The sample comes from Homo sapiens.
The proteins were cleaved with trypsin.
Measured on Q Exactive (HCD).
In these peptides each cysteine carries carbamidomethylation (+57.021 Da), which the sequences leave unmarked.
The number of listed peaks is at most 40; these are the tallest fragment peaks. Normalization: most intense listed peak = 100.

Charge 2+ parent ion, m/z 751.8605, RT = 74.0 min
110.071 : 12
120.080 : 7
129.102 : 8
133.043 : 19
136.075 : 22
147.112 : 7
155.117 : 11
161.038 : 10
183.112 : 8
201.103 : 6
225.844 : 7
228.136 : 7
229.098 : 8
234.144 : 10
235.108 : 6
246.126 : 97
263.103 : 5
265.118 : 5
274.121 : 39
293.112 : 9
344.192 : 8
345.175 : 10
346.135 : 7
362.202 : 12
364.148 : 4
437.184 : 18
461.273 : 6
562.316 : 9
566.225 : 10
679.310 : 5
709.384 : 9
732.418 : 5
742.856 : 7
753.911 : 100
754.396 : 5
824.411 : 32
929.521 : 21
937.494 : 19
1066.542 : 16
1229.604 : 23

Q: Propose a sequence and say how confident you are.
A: CLYELN[Deamidated]FTVQSK - 99%

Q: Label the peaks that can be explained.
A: {"120.080": "imm(F)", "129.102": "y1-H2O", "133.043": "a1", "136.075": "imm(Y)", "147.112": "y1", "234.144": "y2", "235.108": "internal-N[Deamidated]F-CO", "246.126": "a2", "263.103": "internal-N[Deamidated]F", "265.118": "internal-YE-CO", "274.121": "b2", "293.112": "internal-YE", "344.192": "y3-H2O", "345.175": "y3-NH3", "362.202": "y3", "364.148": "internal-N[Deamidated]FT", "437.184": "b3", "461.273": "y4", "562.316": "y5", "566.225": "b4", "679.310": "b5", "709.384": "y6", "742.856": "prec-H2O 2+", "824.411": "y7", "937.494": "y8", "1066.542": "y9", "1229.604": "y10"}

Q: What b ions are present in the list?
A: b2, b3, b4 and b5.

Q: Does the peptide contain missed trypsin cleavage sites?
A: No site was missed.